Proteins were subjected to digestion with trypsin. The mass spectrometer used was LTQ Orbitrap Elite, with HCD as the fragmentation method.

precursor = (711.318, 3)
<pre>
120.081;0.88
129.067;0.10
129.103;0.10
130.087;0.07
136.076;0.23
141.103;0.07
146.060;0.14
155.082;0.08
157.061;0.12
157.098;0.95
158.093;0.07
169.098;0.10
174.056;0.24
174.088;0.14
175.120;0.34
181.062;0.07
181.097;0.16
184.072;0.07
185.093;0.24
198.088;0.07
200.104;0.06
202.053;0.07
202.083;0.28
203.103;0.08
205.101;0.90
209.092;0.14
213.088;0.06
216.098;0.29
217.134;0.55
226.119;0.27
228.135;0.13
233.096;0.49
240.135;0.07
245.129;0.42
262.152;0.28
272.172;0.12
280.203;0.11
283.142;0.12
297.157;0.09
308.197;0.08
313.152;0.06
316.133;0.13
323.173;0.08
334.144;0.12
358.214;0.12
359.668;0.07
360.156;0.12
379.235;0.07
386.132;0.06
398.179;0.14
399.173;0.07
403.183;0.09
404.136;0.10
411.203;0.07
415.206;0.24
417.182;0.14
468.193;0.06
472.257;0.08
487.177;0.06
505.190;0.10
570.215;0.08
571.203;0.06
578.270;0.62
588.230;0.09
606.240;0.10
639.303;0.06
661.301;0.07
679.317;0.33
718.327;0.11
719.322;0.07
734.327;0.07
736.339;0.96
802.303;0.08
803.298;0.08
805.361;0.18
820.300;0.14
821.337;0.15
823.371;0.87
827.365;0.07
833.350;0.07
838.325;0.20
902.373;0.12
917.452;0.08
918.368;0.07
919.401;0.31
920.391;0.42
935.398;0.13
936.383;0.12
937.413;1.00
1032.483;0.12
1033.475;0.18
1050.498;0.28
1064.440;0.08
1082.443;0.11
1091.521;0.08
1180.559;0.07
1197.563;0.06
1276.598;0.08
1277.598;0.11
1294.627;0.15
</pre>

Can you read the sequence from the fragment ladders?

The precursor ion (m/z 711.318, charge 3+) has a neutral mass of 2130.932 Da.

y series, C-terminal end first, starting from the mass of water plus a proton (19.018):
y1 175.120: +156.102 = R
y2 262.152: +87.032 = S
y3 415.206: +153.054 = H(+15.99)
y4 578.270: +163.064 = Y
y5 679.317: +101.047 = T
y6 736.339: +57.022 = G
y7 823.371: +87.032 = S
y8 937.413: +114.042 = N
y9 1050.498: +113.085 = L/I
y10 1197.563: +147.065 = F
y11 1294.627: +97.064 = P
Remaining mass between the last y ion and MH+: 837.31 = a gap, left open

From the N-terminus, the b series, with one proton (1.007) as its origin:
b2 233.096: +232.089 = a gap that fits M + T (order open)
b3 334.144: +101.048 = T
b 838.325: +504.181 = a gap, left open
b 1082.443: +244.118 = a gap that fits F + P, or L/I + M (order open)

Result: <gap 232.089>T<gap 504.181>PFLNSGTYH[Oxidation]SR, incomplete where a mass is shown. Mass does not tell L from I, so L stands for either.

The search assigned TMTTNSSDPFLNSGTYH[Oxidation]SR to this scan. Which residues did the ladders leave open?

232.089: TM, 232.088 by calculation
504.181: TNSSD, 504.182 by calculation
The peptide's calculated mass is 2130.928 Da.

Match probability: 0.90
Annotation: {"120.08": "immonium F", "136.08": "immonium Y", "158.09": "y1-NH3", "174.09": "NS-CO internal", "175.12": "y1", "184.07": "NS-H2O internal", "185.09": "DP-CO internal", "198.09": "TN-H2O internal", "202.08": "NS internal", "203.10": "TT internal", "205.10": "a2", "213.09": "DP internal", "216.10": "TN internal", "217.13": "PF-CO internal", "228.14": "LN internal", "233.10": "b2", "245.13": "PF internal", "262.15": "y2", "316.13": "b3-H2O", "334.14": "b3", "358.21": "PFL internal", "359.67": "y6-H2O++", "360.16": "y6-NH3++", "398.18": "y3-NH3", "403.18": "y7-H2O++", "415.21": "y3", "417.18": "b4-H2O", "472.26": "PFLN internal", "578.27": "y4", "639.30": "y11-NH3++", "661.30": "y5-H2O", "679.32": "y5", "718.33": "y6-H2O", "736.34": "y6", "805.36": "y7-H2O", "823.37": "y7", "838.33": "b8", "919.40": "y8-H2O", "920.39": "y8-NH3", "937.41": "y8", "1032.48": "y9-H2O", "1033.48": "y9-NH3", "1050.50": "y9", "1064.44": "b10-H2O", "1082.44": "b10", "1197.56": "y10", "1277.60": "y11-NH3", "1294.63": "y11"}